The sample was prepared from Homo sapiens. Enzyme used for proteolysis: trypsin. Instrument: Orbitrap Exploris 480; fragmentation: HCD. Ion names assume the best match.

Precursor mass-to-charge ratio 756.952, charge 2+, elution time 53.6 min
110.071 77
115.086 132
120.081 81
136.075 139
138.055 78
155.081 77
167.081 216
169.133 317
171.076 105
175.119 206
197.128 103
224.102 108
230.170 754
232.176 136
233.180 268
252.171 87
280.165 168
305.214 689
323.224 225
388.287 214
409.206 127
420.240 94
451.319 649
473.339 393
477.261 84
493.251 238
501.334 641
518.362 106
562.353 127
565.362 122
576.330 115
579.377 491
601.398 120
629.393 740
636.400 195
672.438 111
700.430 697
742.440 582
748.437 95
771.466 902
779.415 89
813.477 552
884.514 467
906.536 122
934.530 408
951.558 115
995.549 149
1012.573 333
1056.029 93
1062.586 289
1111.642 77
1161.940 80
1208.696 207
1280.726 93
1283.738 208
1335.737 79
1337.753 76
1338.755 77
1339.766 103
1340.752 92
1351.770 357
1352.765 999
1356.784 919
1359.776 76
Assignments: {"y1": 451.32, "y2": 579.38, "y3": 742.44, "y4": 813.48, "y5": 884.51, "y6": 1012.57, "y7": 1111.64, "b2": 501.33, "b3": 629.39, "b4": 700.43, "b5": 771.47, "b6": 934.53, "b7": 1062.59, "y2-NH3": 562.35, "y6-NH3": 995.55, "a2": 473.34, "a3": 601.40, "a4": 672.44, "a6": 906.54, "precursor-NH3 2+": 748.44, "Imm-Y": 136.08, "tag ion": 305.21}
ID: [TMTpro]-PVQAAYQK[TMTpro] - 99%
Chemical formula: C57[13C]14H115N13[15N]4O18
Intensity explained: 52%
Bonds covered: 7 of 7
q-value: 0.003
Species: Homo sapiens
Neutral mass: 1511.889 Da
Cleavage: one end was not made by the enzyme